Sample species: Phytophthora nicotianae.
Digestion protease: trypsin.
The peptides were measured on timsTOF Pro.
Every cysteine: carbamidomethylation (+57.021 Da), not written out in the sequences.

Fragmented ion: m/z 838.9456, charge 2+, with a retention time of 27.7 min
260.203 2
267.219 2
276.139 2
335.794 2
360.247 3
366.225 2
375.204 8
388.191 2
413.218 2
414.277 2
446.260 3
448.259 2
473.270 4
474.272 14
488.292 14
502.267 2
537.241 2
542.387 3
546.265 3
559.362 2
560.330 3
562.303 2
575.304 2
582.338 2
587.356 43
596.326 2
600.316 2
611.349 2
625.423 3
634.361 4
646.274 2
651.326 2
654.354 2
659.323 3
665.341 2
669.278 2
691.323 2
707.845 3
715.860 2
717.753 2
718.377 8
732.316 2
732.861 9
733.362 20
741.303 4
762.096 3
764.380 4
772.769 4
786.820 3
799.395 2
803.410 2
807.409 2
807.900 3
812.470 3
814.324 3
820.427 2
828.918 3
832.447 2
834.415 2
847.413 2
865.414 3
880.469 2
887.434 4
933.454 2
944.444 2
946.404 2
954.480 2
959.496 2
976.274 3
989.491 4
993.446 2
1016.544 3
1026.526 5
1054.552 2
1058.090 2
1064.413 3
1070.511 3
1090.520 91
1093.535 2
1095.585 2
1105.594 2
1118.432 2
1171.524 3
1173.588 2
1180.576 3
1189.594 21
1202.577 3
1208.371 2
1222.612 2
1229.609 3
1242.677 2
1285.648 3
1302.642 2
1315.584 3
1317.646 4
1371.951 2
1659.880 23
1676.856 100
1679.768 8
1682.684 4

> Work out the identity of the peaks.
y4 446.260; y7 +GTN 718.377; y8 +M(+15.99) 865.414; y10 +PQ 1090.520; y11 +V 1189.594; y12 +Q 1317.646; y12^2 659.323; y13^2 +F 732.861; b4 488.292; b5 +V 587.356; b7 +PQ 812.470; b8 +M(+15.99) 959.496; b12 1302.642; y8-18 847.413; y10-64 1026.526; y10-17^2 537.241; b12-17 1285.648; a5 559.362; int VFQ 375.204; int VFQV 474.272

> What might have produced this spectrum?
IVFQVPQM(+15.99)GTNADIK (prob. 99%)

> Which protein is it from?
Uncharacterized protein (L916_08293, W2J4N1), residues 154 to 168 (shared; other genes: 4).

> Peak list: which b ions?
b4, b5, b7, b8 and b12.

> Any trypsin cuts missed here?
The peptide contains none.